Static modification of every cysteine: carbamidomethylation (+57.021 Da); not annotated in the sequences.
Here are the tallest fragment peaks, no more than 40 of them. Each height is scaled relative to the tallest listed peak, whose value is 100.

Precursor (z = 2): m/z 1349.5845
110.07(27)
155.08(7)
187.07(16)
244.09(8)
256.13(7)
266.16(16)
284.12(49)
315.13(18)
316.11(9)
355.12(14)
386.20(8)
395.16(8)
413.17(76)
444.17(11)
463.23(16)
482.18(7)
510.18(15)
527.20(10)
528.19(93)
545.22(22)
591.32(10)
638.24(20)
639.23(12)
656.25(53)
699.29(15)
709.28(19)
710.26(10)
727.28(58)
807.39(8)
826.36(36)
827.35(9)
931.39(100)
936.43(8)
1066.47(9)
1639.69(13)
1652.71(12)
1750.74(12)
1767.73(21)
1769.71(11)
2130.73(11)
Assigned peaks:
ion	m/z
y9	931.39
b4	463.23
b5	591.32
b7	807.39
b8	936.43
b14	1639.69
b15	1767.73
y4-H2O	386.20
b15-NH3	1750.74
internal-PGE	284.12
internal-DQA	315.13
internal-GEE	316.11
internal-PGEE	413.17
internal-EDQA	444.17
internal-PGEED	528.19
internal-PGEEDQ	656.25
H immonium	110.07
Best match: DPIHKTDEETNTEEQPGEEDQAVS, probability 90%
Elemental formula: C109H168N30O50
Monoisotopic mass: 2697.1526 Da
Mass error: +0.7 ppm
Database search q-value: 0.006

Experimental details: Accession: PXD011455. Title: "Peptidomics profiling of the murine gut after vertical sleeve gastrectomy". Sample species: Mus musculus. Conditions of this sample: extract: 80% acetonitrile supernatant, HLB solid phase extraction, reduced and alkylated peptides. Keep in mind that nobody digested this sample with a protease before measuring it. Instrument for these spectra: Q Exactive.